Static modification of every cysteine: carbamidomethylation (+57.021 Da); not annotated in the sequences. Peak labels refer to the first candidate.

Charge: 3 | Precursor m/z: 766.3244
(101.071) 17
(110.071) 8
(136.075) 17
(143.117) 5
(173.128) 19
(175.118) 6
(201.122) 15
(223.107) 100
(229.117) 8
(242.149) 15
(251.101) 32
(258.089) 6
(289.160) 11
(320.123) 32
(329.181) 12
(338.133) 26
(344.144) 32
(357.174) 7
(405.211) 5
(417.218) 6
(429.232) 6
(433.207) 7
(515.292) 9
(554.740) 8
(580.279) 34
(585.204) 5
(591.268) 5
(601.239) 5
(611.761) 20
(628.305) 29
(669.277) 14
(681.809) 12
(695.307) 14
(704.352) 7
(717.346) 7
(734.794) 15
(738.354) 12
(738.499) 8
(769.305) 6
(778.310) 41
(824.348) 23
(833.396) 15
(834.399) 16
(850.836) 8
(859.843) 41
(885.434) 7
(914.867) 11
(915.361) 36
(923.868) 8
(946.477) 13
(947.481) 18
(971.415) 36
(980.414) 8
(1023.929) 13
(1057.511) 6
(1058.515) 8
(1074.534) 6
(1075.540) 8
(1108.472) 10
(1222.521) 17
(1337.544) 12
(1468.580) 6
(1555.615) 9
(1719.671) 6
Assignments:
immonium Q: 101.07
immonium H: 110.07
immonium Y: 136.08
y1: 175.12
y3: 289.16
y4: 417.22
y9²⁺: 554.74
y5: 580.28
y11²⁺: 611.76
y12²⁺: 669.28
y6: 695.31
y7: 824.35
y8: 971.42
y9: 1108.47
y11: 1222.52
y12: 1337.54
Leading candidate: TYAVQYSM[Oxidation]DGGHFEDYQGGR
Match confidence: confident
Other candidates: none
Mods: oxidation on M8; Elemental formula: C99H137N27O35S; Theoretical neutral mass: 2295.9491 Da; Matched intensity: 26%; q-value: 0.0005; From protein: Uncharacterized protein LOC116298543 (LOC116298543, A0A6P8ICS9); Precursor neutral mass: 2295.951 Da; Order not shown by the fragments: T1-M8

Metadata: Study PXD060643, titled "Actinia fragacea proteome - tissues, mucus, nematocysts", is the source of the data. The sample is from Actinia fragacea. The proteins were cleaved with trypsin. For these measurements the instrument was Q Exactive HF.